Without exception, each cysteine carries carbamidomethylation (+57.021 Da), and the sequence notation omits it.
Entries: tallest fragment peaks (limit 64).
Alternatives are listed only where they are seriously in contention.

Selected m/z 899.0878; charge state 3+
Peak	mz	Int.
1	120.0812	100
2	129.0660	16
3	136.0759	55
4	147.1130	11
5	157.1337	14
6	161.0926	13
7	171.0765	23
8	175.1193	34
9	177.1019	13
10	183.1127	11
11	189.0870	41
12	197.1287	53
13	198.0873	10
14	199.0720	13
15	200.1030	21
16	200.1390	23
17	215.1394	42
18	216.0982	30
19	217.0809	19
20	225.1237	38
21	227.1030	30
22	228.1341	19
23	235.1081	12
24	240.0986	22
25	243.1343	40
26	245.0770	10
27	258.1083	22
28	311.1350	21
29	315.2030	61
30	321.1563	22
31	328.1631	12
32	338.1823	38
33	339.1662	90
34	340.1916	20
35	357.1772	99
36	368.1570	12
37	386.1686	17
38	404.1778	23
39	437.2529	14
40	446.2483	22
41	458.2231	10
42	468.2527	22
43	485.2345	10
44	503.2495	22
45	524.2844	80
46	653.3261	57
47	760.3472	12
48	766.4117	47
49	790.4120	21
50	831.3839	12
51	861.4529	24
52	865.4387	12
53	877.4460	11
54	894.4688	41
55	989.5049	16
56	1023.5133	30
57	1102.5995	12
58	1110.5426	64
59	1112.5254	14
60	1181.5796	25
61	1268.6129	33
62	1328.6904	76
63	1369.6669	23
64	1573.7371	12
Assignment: TSSQVEQAQYGFTSASEQLESVYR
Confidence: 0.99
Close rivals: none in contention
Molecular formula: C115H175N31O44 | Monoisotopic mass: 2694.2409 Da | Precursor error: +0.2 ppm | Share of listed intensity explained: 55% | Backbone bonds with an ion: 18 of 23 | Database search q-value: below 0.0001 | From protein: Outer membrane protein TolC (tolC, B4EW37) | Residues: 320-343 | Neutral mass: 2694.242 Da | Order not fixed by the main ion series: T1-S2, S3-Q4, E6-Q7, Q9-Y10, G11-F12
Peaks accounted for:
  175.12 y1 +R
  338.18 y2 +Y
  437.25 y3 +V
  524.28 y4 +S
  653.33 y5 +E
  766.41 y6 +L
  894.47 y7 +Q
  1023.51 y8 +E
  1110.54 y9 +S
  1181.58 y10 +A
  1268.61 y11 +S
  1369.67 y12 +T
  1573.74 y14 +GF
  189.09 b2 +TS
  404.18 b4 +SQ
  503.25 b5 +V
  760.35 b7 +EQ
  831.38 b8 +A
  321.16 y2-NH3
  877.45 y7-NH3
  171.08 b2-H2O
  258.11 b3-H2O
  386.17 b4-H2O
  485.23 b5-H2O
  161.09 a2
  198.09 int. SQ-H2O
  199.07 int. SE-H2O
  200.10 int. QA
  200.14 int. QV-CO
  216.10 int. SQ
  217.08 int. SE
  228.13 int. QV
  328.16 int. QAQ
  458.22 int. SEQL
  120.08 immonium F
  136.08 immonium Y
Probably mixed in: EINLPELQAGSSIMPAK, charge 2, m/z 899.47; its peaks: y1 147.11, b2 243.13, y3 315.20, b3 357.18, y8 790.41, y9 861.45, y10 989.50, y11 1102.60, y13 1328.69

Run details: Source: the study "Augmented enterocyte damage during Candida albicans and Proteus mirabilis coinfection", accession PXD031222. Species in the dataset: Candida albicans and Proteus mirabilis HI4320. Recorded for this sample: strain: HI4320; medium: KBM cell culture medium; treatment: none (unconditioned medium); time: 5 h. Protease: trypsin. Recorded on Q Exactive HF.